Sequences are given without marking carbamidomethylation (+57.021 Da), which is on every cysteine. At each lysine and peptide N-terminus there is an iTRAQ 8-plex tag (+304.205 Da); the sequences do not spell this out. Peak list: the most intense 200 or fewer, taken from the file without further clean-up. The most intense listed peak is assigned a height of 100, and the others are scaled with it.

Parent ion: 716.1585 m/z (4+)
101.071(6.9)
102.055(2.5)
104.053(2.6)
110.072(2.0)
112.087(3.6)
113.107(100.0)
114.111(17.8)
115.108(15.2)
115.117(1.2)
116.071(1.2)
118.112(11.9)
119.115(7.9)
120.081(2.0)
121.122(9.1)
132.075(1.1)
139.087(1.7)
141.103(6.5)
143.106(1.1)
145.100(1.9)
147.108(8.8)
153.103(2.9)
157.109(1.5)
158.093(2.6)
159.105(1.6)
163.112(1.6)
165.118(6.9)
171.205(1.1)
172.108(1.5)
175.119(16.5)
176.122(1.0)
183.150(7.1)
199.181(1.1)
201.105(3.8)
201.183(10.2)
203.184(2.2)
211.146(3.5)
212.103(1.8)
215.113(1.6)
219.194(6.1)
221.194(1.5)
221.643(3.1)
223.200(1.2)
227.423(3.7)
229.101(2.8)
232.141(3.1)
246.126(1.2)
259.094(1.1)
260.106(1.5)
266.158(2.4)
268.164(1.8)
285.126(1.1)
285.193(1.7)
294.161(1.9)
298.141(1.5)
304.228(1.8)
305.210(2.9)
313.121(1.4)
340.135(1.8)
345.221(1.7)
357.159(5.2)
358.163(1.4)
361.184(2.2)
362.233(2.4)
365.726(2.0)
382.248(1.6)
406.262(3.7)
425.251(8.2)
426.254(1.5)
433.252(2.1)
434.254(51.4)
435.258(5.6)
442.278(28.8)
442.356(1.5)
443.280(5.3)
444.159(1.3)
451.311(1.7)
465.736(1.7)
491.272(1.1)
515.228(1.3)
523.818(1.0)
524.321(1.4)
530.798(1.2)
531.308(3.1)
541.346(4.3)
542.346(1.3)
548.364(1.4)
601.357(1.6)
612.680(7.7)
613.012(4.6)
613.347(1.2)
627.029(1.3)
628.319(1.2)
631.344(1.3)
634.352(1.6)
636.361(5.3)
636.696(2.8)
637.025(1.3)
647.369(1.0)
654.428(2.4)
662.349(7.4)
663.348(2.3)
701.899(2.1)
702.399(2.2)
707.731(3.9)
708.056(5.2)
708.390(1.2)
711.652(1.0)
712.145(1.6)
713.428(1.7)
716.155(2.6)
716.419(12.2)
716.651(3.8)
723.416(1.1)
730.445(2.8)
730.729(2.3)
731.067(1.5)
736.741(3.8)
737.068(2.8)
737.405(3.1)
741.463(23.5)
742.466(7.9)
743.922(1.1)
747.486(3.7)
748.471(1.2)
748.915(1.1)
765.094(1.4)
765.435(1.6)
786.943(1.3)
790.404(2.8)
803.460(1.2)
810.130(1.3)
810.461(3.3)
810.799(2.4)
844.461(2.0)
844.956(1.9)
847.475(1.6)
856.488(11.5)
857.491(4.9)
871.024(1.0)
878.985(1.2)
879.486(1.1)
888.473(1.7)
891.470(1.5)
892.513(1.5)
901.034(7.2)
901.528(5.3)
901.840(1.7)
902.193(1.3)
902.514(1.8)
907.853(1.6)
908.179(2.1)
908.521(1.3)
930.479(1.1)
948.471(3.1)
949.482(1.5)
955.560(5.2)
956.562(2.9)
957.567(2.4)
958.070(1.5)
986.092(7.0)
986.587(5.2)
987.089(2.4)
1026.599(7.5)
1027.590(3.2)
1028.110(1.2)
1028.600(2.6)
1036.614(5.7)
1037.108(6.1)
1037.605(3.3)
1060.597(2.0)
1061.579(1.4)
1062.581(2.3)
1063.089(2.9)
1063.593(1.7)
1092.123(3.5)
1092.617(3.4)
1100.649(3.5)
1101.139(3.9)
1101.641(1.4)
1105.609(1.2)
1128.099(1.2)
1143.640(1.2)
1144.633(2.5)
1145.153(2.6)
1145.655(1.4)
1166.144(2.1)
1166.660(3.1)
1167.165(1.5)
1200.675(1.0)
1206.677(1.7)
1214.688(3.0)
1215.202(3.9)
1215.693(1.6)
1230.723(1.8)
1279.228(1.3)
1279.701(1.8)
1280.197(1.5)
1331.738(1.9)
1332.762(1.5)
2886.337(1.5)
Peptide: EPMQTGIKAVDSLVPIGRGQ[Deamidated]R
ID confidence: 0.95
Also possible: none close
Formula: C110[13C]14H213N35[15N]2O37S
Monoisotopic mass: 2860.6054 Da
Explained intensity: 47%
Stretches of unproven order: K8-A9, V10-R18, G19-Q20
Fragment ions: reporter ion at 113.107 | b1 at 434.254 | reporter ion at 114.111 | y1 at 175.119 | reporter ion at 115.108 | reporter ion at 118.112 | reporter ion at 121.122 | reporter ion at 119.115 | b3 at 662.349 | y14++ at 901.034 | y16++ at 986.092 | Q immonium at 101.071 | y17++ 13C at 1037.108 | y17++ at 1036.614 | b1 13C at 435.258 | y14++ 13C at 901.528 | y16++ 13C at 986.587 | internal-PMQ at 357.159 | a1 at 406.262 | R-NH3 immonium at 112.087 | y18-NH3++ at 1092.123 | y18++ at 1100.649 | y18-NH3++ 13C at 1092.617 | y20+++ 13C at 810.461 | y17++ 13C2 at 1037.605 | y17-H2O++ at 1027.590 | b6 at 948.471 | b2 at 531.308 | y20++ at 1214.688 | b4 at 790.404 | y1-NH3 at 158.093 | precursor++++ at 716.155 | M immonium at 104.053 | E immonium at 102.055 | y16++ 13C2 at 987.089 | y20+++ 13C2 at 810.799 | b3 13C at 663.348 | y3 at 361.184 | y19++ at 1166.144 | y12+++ at 433.252 | y12-H2O at 1279.701 | internal-PIG at 268.164 | a3 at 634.352 | b5 at 891.470 | y1-H2O at 157.109 | b6 13C at 949.482 | y14-NH3++ at 892.513 | internal-PMQ 13C at 358.163 | internal-PMQTG at 515.228 | y20+++ at 810.130 | reporter ion at 115.117 | y17-NH3++ at 1028.110 | b6-H2O at 930.479 | y1 13C at 176.122 | precursor-H2O++++ at 711.652

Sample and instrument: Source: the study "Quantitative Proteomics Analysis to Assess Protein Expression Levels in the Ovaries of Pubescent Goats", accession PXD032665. Sample origin: Capra hircus. Conditions of this sample: strain: Anhui white goat; material: ovary; itraq mix: prepubertal and pubertal ovaries. The sample was digested using trypsin. Tandem mass spectra were obtained on Q Exactive HF.